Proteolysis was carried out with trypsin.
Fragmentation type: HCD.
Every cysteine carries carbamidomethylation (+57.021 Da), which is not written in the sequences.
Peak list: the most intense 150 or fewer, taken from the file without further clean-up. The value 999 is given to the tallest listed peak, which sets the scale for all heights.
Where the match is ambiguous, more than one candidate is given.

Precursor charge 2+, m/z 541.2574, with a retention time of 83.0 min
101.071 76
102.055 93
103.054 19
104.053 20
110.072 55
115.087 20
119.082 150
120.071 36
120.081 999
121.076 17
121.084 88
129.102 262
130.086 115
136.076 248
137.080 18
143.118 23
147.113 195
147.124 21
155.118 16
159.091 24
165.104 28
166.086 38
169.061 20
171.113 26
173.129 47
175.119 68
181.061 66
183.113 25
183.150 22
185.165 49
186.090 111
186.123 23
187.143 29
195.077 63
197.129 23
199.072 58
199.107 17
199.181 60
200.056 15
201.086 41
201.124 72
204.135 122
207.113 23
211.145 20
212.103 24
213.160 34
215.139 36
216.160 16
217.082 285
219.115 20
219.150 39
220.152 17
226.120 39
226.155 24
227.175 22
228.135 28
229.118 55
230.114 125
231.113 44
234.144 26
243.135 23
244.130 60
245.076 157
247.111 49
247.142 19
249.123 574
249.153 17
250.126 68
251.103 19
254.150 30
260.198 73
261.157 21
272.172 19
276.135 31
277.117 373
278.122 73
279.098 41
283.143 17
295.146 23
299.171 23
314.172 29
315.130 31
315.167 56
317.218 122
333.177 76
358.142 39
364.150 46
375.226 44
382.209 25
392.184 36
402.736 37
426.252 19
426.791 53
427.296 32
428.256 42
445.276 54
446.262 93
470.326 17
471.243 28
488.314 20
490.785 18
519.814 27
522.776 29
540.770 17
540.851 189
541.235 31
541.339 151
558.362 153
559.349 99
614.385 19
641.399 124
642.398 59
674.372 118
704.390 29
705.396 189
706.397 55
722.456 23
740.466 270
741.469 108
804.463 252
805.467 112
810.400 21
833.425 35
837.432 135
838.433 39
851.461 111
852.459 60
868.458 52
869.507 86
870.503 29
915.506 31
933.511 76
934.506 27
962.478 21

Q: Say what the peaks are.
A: {"147.11": "y1 +K", "204.14": "y2 +G", "333.18": "y3 +E", "446.26": "y4 +L", "559.35": "y5 +I", "674.37": "y6 +D", "837.43": "y7 +Y", "245.08": "b2 +DE", "129.10": "y1-H2O", "130.09": "y1-NH3", "186.12": "y2-H2O", "315.17": "y3-H2O", "428.26": "y4-H2O", "217.08": "a2", "392.18": "int(YDI)", "471.24": "int(DILE)", "102.06": "Imm-E", "136.08": "Imm-Y", "137.08": "Imm-Y M+1", "838.43": "y7 M+1"}

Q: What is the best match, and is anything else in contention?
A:
#1 DEYDILEGK	0.99
Apparently also in the isolation window: FEVM[+15.9949]LQGIK (2+), giving y2 260.20, b2 277.12, y3 317.22, y4 445.28, y5 558.36, y6 705.40, y7 804.46, y8 933.51